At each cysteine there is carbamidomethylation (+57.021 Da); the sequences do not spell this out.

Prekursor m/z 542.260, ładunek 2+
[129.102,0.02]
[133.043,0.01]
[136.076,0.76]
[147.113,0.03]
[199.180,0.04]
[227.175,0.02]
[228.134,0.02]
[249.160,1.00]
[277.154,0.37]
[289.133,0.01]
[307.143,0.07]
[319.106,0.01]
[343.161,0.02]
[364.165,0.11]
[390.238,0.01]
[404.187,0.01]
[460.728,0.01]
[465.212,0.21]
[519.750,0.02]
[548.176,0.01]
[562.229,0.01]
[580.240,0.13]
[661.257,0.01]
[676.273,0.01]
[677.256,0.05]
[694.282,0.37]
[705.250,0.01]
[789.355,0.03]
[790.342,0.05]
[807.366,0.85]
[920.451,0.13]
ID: YLLNDTGCK
How sure: confident
Molecular formula: C46H74N12O16S; Cleavages seen: 8 of 8; Residues the ladder does not order: none
Fragment ions: 129.102 is y1-18; 133.043 is C(cam) immonium; 136.076 is Y immonium; 147.113 is y1; 199.180 is internal LL-28; 227.175 is internal LL; 228.134 is internal LN; 249.160 is a2; 277.154 is b2; 289.133 is y2-18; 307.143 is y2; 319.106 is internal TGC; 343.161 is internal LND; 364.165 is y3; 390.238 is b3; 404.187 is y7^2; 460.728 is y8^2; 465.212 is y4; 562.229 is y5-18; 580.240 is y5; 676.273 is y6-18; 677.256 is y6-17; 694.282 is y6; 789.355 is y7-18; 790.342 is y7-17; 807.366 is y7; 920.451 is y8

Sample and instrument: Sample conditions: run type: standard. Peptide fragmentation: HCD. Source: synthetic peptides.